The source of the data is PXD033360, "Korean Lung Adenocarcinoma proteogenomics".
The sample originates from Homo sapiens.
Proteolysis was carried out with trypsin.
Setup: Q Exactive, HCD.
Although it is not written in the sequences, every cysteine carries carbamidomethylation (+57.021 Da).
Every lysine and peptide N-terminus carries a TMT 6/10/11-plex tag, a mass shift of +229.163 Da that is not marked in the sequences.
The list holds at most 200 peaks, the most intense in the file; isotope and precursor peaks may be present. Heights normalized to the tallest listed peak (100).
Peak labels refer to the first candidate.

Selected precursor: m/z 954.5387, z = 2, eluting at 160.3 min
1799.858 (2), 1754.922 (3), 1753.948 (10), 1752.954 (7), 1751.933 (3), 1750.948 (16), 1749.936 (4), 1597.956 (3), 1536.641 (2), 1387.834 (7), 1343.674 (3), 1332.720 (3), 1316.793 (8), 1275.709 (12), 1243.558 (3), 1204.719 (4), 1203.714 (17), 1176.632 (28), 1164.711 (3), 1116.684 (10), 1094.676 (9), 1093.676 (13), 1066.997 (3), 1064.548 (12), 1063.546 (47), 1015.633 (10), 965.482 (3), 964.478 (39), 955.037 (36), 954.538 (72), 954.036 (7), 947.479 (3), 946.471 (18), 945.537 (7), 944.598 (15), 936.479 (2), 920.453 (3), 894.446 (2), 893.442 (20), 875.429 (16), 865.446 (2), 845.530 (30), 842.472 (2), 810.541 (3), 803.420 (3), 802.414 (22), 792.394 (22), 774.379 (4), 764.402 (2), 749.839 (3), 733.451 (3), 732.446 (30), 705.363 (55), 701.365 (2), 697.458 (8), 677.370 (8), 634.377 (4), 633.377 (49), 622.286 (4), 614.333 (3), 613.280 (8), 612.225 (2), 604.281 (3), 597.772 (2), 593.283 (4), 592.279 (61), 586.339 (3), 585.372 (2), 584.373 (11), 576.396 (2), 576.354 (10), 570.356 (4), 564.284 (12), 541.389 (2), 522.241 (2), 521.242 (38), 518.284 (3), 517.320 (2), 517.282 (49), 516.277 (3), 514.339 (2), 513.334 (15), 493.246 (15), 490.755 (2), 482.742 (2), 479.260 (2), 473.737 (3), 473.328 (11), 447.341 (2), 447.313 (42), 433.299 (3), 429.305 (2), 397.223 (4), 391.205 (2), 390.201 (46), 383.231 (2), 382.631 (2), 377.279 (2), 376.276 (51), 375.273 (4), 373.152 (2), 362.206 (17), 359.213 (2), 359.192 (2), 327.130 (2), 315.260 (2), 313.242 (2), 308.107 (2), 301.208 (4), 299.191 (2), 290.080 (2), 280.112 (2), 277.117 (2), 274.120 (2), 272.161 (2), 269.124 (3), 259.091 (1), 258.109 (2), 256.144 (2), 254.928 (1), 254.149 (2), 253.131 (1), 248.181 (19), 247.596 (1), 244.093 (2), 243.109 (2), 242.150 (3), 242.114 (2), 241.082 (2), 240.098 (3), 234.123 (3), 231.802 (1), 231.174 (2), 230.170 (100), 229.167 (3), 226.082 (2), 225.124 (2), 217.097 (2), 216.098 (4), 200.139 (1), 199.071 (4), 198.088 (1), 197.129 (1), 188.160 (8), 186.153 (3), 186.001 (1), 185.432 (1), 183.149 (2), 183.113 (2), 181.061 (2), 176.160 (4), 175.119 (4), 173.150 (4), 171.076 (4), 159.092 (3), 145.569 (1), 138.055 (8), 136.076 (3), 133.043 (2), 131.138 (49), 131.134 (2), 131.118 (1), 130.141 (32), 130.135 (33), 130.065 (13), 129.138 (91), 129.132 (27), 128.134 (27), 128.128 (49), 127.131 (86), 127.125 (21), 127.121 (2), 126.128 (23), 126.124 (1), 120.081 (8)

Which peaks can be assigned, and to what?
376.276 is y1 | 447.313 is y2 | 576.354 is y3 | 633.377 is y4 | 732.446 is y5 | 845.530 is y6 | 944.598 is y7 | 1015.633 is y8 | 1116.684 is y9 | 1203.714 is y10 | 1316.793 is y11 | 1387.834 is y12 | 390.201 is b1 | 521.242 is b2 | 592.279 is b3 | 705.363 is b4 | 792.394 is b5 | 893.442 is b6 | 964.478 is b7 | 1063.546 is b8 | 1176.632 is b9 | 1275.709 is b10 | 1332.720 is b11 | 429.305 is y2-H2O | 774.379 is b5-H2O | 875.429 is b6-H2O | 946.471 is b7-H2O | 362.206 is a1 | 493.246 is a2 | 564.284 is a3 | 677.370 is a4 | 764.402 is a5 | 865.446 is a6 | 936.479 is a7 | 945.537 is p-H2O²⁺ | 954.538 is p²⁺ | 240.098 is internal GEA-H2O | 254.149 is internal ALS-H2O | 258.109 is internal GEA | 272.161 is internal ALS | 359.192 is internal STAV | 133.043 is Imm-C(cam) | 230.170 is cleaved tag | 126.124 is tag reporter | 126.128 is tag reporter | 127.121 is tag reporter | 127.125 is tag reporter | 127.131 is tag reporter | 128.128 is tag reporter | 128.134 is tag reporter | 129.132 is tag reporter | 129.138 is tag reporter | 130.135 is tag reporter | 130.141 is tag reporter | 131.134 is tag reporter | 131.138 is tag reporter | 231.174 is cleaved tag isotope | 377.279 is y1 isotope | 391.205 is b1 isotope | 522.241 is b2 isotope | 593.283 is b3 isotope | 634.377 is y4 isotope | 733.451 is y5 isotope | 894.446 is b6 isotope | 947.479 is b7-H2O isotope | 955.037 is p²⁺ isotope | 965.482 is b7 isotope | 1064.548 is b8 isotope | 1204.719 is y10 isotope

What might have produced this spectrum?
CMALSTAVLVGEAK
Confidence: firm

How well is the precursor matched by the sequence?
Taking 954.5386 as the calculated m/z, the error equals +0.1 ppm.

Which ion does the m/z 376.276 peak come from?
You are looking at y1 at m/z 376.276, which corresponds to the last residue (K), charge 1+.